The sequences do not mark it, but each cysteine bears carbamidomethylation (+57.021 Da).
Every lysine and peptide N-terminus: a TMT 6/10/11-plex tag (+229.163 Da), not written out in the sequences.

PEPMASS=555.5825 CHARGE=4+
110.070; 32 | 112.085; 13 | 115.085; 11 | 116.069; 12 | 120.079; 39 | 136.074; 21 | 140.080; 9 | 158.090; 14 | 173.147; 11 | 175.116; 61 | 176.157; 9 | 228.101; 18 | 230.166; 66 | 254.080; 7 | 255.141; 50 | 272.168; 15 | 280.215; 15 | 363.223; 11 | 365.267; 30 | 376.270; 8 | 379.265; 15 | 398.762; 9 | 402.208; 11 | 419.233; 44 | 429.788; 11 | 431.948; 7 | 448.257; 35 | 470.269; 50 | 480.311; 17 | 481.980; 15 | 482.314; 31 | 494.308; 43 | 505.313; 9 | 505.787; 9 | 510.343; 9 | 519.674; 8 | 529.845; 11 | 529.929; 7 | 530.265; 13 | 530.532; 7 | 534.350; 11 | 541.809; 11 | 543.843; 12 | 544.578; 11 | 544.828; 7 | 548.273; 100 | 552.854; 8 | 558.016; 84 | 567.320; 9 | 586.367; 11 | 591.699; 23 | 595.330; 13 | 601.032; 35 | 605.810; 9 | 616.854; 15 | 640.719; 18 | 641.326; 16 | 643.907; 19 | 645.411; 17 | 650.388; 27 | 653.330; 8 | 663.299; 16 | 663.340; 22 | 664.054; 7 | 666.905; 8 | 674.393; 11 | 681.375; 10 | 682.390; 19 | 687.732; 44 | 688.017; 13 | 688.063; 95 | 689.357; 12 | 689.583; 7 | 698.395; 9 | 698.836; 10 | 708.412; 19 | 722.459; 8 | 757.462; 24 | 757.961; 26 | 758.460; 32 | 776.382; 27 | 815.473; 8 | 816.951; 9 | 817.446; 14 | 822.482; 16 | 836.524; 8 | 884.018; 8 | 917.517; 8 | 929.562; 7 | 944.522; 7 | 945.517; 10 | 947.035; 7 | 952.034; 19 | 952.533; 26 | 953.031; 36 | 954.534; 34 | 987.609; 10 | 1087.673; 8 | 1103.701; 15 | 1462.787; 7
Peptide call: KGLTEVKIDEFPR, probability 99%
PTMs: only the fixed ones; Formula: C93[13C]12H174N21[15N]3O27; Theoretical neutral mass: 2218.3294 Da; Precursor mass error: -12.8 ppm; Explained intensity: 40%; Bonds covered: 11 of 12; Observed mass: 2218.301 Da; Residues the ladder does not order: G2-L3
Peaks accounted for: 175.116 -> y1; 272.168 -> y2; 419.233 -> y3; 548.273 -> y4; 663.299 -> y5; 776.382 -> y6; 567.320 -> y7 2+; 616.854 -> y8 2+; 681.375 -> y9 2+; 1462.787 -> y10; 816.951 -> y12 2+; 379.265 -> b3 2+; 429.788 -> b4 2+; 987.609 -> b5; 494.308 -> b5 2+; 543.843 -> b6 2+; 481.980 -> b7 3+; 519.674 -> b8 3+; 836.524 -> b9 2+; 558.016 -> b9 3+; 601.032 -> b10 3+; 158.090 -> y1-NH3; 255.141 -> y2-NH3; 402.208 -> y3-NH3; 530.265 -> y4-H2O; 586.367 -> int. EVK; 112.085 -> immonium R-NH3; 120.079 -> immonium F; 230.166 -> whole tag; 817.446 -> y12 2+ iso1

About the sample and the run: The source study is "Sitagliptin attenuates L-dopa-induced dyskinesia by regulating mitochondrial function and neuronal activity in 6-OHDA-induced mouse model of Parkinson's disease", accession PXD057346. Species: Mus musculus. The sample: run type: fraction series; material: striatum; mixed conditions: vehicle + L-dopa and sitagliptin + L-dopa; fraction: fraction 11. The peptides come from proteins digested with trypsin. Mass spectrometer: Orbitrap Exploris 240. Fragmentation method: HCD.